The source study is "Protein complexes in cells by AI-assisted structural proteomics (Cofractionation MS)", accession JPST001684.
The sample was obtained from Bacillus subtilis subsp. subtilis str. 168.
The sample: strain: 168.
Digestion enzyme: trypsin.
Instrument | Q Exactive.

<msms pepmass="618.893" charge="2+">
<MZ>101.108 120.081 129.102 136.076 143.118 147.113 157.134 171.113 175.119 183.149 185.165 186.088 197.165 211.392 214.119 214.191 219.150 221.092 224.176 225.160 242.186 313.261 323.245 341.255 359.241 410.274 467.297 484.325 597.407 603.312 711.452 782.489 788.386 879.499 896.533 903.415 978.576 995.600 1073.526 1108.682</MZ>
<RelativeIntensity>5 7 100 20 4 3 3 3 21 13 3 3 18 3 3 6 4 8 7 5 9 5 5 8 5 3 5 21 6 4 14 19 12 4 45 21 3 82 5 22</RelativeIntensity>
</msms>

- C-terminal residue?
  Residue: arginine (R).

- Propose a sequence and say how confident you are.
  1. KIVNANLPIVR: 0.99

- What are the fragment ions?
  995.600	y9
896.533	y8
1108.682	y10
175.119	y1
484.325	y4
782.489	y7
711.452	y6
242.186	b2
341.255	b3
224.176	b2-H2O
214.191	a2
597.407	y5
323.245	b3-H2O
101.108	a1
225.160	b2-NH3
467.297	y4-NH3
313.261	a3
879.499	y8-NH3
978.576	y9-NH3
214.119	VN internal
186.088	NA internal

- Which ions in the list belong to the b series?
  b2 and b3.